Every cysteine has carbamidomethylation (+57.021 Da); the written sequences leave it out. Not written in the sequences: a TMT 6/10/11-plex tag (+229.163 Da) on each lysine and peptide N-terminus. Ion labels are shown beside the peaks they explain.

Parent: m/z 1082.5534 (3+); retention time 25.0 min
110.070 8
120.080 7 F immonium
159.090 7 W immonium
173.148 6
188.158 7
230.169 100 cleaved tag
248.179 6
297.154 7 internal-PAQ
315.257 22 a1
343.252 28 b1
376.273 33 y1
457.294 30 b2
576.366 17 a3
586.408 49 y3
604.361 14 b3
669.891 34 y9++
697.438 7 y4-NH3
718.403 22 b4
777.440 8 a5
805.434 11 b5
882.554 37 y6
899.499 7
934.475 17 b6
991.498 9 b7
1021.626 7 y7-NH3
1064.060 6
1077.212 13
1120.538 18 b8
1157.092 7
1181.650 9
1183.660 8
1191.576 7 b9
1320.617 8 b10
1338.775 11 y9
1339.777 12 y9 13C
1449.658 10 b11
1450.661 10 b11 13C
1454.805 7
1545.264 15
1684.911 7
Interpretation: LNFNSEGEAEELMVDNWRPAQPLK
Match probability: 0.99
Modified residues: only the fixed ones | Calculated mass: 3244.6592 Da | Mass error: -6.4 ppm | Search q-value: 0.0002 | Order not shown by the fragments: L12-D15, N16-R18, P19-Q21, P22-L23

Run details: They suggest casein labelled with tandem mass tags (TMT) and measured in four runs, possibly as a method or standard test. Enzymatic digestion was performed using trypsin. Ion dissociation was performed by HCD.